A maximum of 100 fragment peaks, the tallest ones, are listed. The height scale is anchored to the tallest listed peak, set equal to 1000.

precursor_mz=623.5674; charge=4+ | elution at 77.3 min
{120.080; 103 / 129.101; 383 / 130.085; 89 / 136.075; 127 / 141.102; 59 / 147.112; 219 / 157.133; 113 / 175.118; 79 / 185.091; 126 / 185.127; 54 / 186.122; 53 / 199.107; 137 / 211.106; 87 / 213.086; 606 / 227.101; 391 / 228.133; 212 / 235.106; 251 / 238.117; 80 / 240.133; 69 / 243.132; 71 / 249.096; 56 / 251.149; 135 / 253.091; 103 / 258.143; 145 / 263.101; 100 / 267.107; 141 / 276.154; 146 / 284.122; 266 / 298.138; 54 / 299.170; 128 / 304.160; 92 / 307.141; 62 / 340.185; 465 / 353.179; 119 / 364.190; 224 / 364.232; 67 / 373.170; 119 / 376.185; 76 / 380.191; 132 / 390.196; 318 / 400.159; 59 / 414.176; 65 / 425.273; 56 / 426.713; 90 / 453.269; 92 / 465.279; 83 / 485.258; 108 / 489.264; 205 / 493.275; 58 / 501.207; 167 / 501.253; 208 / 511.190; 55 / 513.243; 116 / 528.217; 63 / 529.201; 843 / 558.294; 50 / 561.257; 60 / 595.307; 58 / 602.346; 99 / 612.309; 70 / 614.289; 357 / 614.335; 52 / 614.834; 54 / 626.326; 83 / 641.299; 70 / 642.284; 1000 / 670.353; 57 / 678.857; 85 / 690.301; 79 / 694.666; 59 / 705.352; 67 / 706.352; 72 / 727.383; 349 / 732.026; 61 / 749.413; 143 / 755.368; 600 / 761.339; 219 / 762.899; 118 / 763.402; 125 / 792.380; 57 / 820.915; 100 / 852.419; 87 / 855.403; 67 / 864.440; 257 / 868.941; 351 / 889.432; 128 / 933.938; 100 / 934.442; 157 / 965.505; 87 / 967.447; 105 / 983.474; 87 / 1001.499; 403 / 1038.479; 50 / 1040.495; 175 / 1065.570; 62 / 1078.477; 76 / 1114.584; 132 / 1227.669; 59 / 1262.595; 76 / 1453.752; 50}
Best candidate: N[+0.9840]FEHLIPDAPELIHDFLVNEK
P(correct): 0.99
Modifications: deamidation on N1
Elemental formula: C115H171N27O35
Calculated mass: 2490.2431 Da
Explained intensity: 75%
From protein: Coatomer subunit beta (COPB1, P53618)
Species: Homo sapiens
Stretches of unproven order: N1-F2, E3-H4
Peak labels: y1 = 147.112 | y2 = 276.154 | y3 = 390.196 | y4 = 489.264 | y5 = 602.346 | y6 = 749.413 | y7 = 864.440 | y8 = 1001.499 | y8++ = 501.253 | y9 = 1114.584 | y10 = 1227.669 | y10++ = 614.335 | y11++ = 678.857 | y12 = 1453.752 | y12++ = 727.383 | y12+++ = 485.258 | y13++ = 762.899 | y15++ = 868.941 | b2 = 263.101 | b4 = 529.201 | b5 = 642.284 | b6 = 755.368 | b7 = 852.419 | b7++ = 426.713 | b8 = 967.447 | b9 = 1038.479 | y1-H2O = 129.101 | y1-NH3 = 130.085 | y2-H2O = 258.143 | y3-NH3 = 373.170 | b4-H2O = 511.190 | a2 = 235.106 | a4 = 501.207 | a5 = 614.289 | int. PD-CO = 185.091 | int. PE-CO = 199.107 | int. PD = 213.086 | int. PE = 227.101 | int. EL = 243.132 | int. EH-H2O = 249.096 | int. HL = 251.149 | int. HD = 253.091 | int. EH = 267.107 | int. PDA = 284.122 | int. APE = 298.138 | int. PEL = 340.185 | int. HLI = 364.232 | int. DFL = 376.185 | int. EHL = 380.191 | int. HDF = 400.159 | int. FEH = 414.176 | int. PELI = 453.269 | int. EHLI = 493.275 | int. IHDF = 513.243 | int. PELIHD = 705.352 | imm F = 120.080 | y10++ isotope = 614.834 | y13++ isotope = 763.402

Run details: Derived from Homo sapiens. Sample conditions: clinical group: histologically normal; time: fetal; material: testis; extract: basic reversed-phase peptide fractionation; method: basic reversed-phase fractionation, LTQ Orbitrap Elite; fraction: 24. Proteins were cut into peptides with trypsin. Peptide fragmentation: HCD.